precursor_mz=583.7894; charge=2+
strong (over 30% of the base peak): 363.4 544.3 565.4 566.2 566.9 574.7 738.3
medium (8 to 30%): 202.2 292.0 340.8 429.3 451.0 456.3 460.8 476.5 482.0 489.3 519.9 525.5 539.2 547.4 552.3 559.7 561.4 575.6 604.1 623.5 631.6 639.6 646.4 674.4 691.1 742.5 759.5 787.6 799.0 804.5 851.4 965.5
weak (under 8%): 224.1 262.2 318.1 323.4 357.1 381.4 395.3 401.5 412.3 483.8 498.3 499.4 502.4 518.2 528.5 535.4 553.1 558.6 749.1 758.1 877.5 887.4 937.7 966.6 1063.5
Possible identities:
1. (cam)-GSNLDFITSR - 70%
Observed mass: 1165.564 Da
Peak identities: 202.2 is b2, 262.2 is y2, 363.4 is y3, 412.3 is b4-17, 429.3 is b4, 476.5 is y4, 544.3 is b5, 574.7 is parent-18^2, 623.5 is y5, 674.4 is b6-17, 738.3 is y6, 804.5 is b7, 851.4 is y7, 877.5 is a8, 887.4 is b8-18, 965.5 is y8, 966.6 is y8 iso1

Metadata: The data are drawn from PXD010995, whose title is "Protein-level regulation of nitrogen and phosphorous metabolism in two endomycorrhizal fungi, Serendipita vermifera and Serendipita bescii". Taxon: Serendipita vermifera MAFF 305830. Sample details: method: 2D LC-MS/MS, LTQ Orbitrap. Cleaved with trypsin. Fragment masses are of low resolution, good to about 0.5 m/z.